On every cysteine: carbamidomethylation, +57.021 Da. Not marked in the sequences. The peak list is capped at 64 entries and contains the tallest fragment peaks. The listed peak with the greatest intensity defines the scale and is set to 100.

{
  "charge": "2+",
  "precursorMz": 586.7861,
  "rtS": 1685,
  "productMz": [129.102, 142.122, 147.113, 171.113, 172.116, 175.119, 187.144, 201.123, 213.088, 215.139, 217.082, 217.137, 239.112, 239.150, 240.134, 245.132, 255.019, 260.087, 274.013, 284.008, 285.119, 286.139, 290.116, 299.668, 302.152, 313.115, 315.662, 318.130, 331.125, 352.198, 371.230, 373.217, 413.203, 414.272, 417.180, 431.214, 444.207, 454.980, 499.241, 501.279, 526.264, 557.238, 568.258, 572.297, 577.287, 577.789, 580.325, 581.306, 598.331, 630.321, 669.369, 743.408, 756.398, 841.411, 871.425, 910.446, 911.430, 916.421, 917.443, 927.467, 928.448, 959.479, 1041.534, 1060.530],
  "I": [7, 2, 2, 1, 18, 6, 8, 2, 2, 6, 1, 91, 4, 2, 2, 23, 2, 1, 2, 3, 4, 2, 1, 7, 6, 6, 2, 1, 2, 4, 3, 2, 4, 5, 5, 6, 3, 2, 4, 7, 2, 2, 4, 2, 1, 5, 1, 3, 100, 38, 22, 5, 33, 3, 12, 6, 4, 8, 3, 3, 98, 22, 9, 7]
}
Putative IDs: {"MLGN(+0.98)SAPGPATR": "99%"}
Intensity explained: 68%
Backbone bonds with an ion: 8 of 11
Species: Homo sapiens
Observed mass: 1171.558 Da
Stretches of unproven order: G8-T11
Annotation:
ion	m/z
int. LG	171.113
y1	175.119
a2	217.137
b2	245.132
int. GN(+0.98)S	260.087
int. LGN(+0.98)	286.139
y6²⁺	299.668
b3	302.152
int. GN(+0.98)SA	331.125
b4	417.180
y5	501.279
b6-H2O	557.238
precursor-H2O²⁺	577.789
y6-H2O	580.325
y6-NH3	581.306
y6	598.331
y7	669.369
y8	756.398
y9	871.425
y10-H2O	910.446
y10-NH3	911.430
y10	928.448
y11	1041.534

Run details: organism=Homo sapiens. The digest was prepared with trypsin. Fragmentation method: HCD.